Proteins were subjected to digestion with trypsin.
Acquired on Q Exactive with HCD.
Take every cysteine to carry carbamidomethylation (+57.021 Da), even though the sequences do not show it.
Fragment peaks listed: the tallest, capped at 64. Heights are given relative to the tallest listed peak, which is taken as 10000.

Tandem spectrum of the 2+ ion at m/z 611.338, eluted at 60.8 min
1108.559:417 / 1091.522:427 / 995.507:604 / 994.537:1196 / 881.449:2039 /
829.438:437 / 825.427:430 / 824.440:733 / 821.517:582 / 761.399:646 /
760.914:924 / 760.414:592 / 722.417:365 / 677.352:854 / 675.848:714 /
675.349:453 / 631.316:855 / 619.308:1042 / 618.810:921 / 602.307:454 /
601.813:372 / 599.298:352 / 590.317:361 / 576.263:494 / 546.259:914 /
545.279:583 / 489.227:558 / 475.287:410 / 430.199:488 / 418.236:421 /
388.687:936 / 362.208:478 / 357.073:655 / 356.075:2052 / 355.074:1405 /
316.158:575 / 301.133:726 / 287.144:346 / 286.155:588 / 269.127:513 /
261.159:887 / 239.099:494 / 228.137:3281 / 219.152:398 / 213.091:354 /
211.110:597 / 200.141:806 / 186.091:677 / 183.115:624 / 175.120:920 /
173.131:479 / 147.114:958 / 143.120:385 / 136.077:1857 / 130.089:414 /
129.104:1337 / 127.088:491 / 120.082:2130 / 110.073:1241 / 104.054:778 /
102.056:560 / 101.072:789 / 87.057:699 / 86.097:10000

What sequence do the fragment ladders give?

The precursor is at m/z 611.338, its charge is 2+, and its neutral mass is 1220.661 Da.

For the y series, read from the C-terminus and start from water plus a proton (19.018):
y1 147.114: +128.096 = K
y2 261.159: +114.045 = N
y3 362.208: +101.049 = T
y4 475.287: +113.079 = L/I
y5 590.317: +115.030 = D
y6 677.352: +87.035 = S
y8 881.449: +204.097 = a gap, perhaps F + G
y9 994.537: +113.088 = L/I
Beyond the last y ion, up to the whole peptide (MH+): 227.13 = a gap, perhaps A + R, or L/I + N, or Q + V

Putting the steps together: {227.13}L{204.097}SDLTNK. This is not a full sequence. Each L may be isoleucine.

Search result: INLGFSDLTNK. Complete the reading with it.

IN weighs 227.127, for the gap of 227.13.
GF weighs 204.090, for the gap of 204.097.
Its calculated mass is 1220.640 Da, and the precursor gives 1220.661.

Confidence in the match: 0.99
Interpreted peaks:
- 86.097: L/I immonium
- 87.057: N immonium
- 120.082: F immonium
- 129.104: y1-H2O
- 130.089: y1-NH3
- 147.114: y1
- 200.141: a2
- 211.110: b2-NH3
- 228.137: b2
- 261.159: y2
- 362.208: y3
- 475.287: y4
- 590.317: y5
- 677.352: y6
- 881.449: y8
- 994.537: y9
- 1108.559: y10